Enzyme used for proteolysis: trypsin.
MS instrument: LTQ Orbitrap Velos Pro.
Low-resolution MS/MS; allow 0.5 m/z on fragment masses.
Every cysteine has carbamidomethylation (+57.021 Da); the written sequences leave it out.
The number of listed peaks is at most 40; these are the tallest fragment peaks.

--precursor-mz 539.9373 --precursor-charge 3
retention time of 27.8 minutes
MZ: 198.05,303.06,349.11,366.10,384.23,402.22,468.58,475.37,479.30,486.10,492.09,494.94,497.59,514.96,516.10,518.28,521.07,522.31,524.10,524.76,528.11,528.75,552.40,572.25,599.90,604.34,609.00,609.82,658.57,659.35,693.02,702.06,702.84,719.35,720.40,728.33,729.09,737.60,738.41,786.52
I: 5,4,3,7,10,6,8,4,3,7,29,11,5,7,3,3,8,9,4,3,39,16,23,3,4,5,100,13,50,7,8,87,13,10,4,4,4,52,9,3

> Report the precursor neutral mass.
With 1.00728 as the proton mass, (m/z − 1.00728) × 3 = 1616.790 Da.

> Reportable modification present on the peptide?
None.

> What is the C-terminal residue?
Residue: arginine (R).

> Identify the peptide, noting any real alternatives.
GSASVLDRIDEYHR
Posterior probability: 99%
Next best: none

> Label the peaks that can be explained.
{"609.00": "y9 2+", "702.06": "y11 2+", "737.60": "y12 2+", "658.57": "y10 2+", "492.09": "y12 3+", "552.40": "y8 2+", "494.94": "y7 2+", "719.35": "y5", "384.23": "b5-H2O", "693.02": "y11-H2O 2+", "402.22": "b5", "604.34": "y4", "198.05": "b3-H2O", "303.06": "b4", "475.37": "y3", "720.40": "y5 isotope", "786.52": "b8", "572.25": "b11 2+"}

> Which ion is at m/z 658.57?
For m/z 658.57, the assignment is y10 2+: the last 10 residues (VLDRIDEYHR), charge 2+.

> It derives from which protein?
carbonic anhydrase (DSJ38_13015, A0AB73YL74), residues 545 to 558 (not unique: other genes encoding it, 3).